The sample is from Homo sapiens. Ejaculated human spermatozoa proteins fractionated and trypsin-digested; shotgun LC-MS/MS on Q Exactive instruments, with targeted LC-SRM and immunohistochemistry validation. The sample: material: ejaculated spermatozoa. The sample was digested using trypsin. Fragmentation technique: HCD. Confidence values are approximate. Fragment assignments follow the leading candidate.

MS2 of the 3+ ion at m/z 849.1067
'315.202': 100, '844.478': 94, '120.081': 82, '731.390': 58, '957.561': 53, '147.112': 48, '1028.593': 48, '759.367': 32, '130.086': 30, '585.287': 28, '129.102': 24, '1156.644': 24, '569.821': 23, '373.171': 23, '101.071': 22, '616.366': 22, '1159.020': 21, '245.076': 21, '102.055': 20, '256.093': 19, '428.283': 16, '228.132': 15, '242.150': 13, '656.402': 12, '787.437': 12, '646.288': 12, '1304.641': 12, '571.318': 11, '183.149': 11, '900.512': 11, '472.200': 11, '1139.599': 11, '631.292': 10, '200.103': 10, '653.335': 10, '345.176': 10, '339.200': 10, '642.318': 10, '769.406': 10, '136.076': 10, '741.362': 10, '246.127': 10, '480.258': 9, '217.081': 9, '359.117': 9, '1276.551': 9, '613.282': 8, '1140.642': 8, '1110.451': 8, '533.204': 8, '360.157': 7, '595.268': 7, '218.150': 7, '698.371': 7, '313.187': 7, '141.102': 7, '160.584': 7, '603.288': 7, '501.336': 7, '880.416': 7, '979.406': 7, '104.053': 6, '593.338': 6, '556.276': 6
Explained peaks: imm Q at 101.071 | imm E at 102.055 | y1-H2O at 129.102 | y1-NH3 at 130.086 | y1 at 147.112 | int QA at 200.103 | b2 at 217.081 | int IQ at 242.150 | int DE at 245.076 | b3-H2O at 256.093 | int IQA at 313.187 | a4 at 345.176 | int DDQ at 359.117 | b4 at 373.171 | int LDDQ at 472.200 | y4 at 501.336 | b5 at 533.204 | y10-H2O++ at 569.821 | y5 at 616.366 | b6 at 646.288 | y6 at 731.390 | b7-H2O at 741.362 | b7 at 759.367 | y7 at 844.478 | y8 at 957.561 | y9 at 1028.593 | y10 at 1156.644 | b12 at 1276.551
Rank 1: DTGVC(cam)ILSSVDEIQAILDDQIIK
Match confidence: firm, 99%
Mods: carbamidomethylation on C5; Chemical formula: C109H185N27O40S; Explained intensity: 56%; Cleavages seen: 14 of 22; Organism: Homo sapiens; Order not shown by the fragments: D1-T2, G3-V4, S8-E12, Q20-I22